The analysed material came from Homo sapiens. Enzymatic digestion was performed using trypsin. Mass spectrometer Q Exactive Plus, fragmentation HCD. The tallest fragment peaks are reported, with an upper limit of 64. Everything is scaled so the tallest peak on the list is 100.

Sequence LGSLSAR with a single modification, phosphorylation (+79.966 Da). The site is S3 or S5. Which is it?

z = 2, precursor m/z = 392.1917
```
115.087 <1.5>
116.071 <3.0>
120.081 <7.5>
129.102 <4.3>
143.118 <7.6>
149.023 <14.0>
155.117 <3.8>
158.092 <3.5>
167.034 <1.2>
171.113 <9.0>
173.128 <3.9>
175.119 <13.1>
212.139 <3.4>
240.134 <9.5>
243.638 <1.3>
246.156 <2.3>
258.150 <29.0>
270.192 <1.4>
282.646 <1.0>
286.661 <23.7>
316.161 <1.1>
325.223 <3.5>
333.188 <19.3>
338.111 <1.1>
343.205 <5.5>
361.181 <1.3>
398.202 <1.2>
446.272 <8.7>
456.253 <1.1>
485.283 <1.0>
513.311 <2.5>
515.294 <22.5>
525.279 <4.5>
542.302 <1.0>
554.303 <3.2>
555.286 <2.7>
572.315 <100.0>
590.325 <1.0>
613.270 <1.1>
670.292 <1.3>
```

LGS[Phospho]LSAR, modified at S3. y3 at 333.188, b3 at 338.111 and y4 at 446.272: consistent with S3, not with S5.

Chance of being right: 0.99
Ion assignments: 175.119 y1, 246.156 y2, 333.188 y3, 446.272 y4, 613.270 y5, 670.292 y6, 171.113 b2, 338.111 b3, 158.092 y1-NH3, 316.161 y3-NH3, 515.294 y5-H3PO4, 258.150 y5-H3PO4++, 572.315 y6-H3PO4, 286.661 y6-H3PO4++, 240.134 b3-H3PO4, 143.118 a2, 343.205 precursor-H3PO4++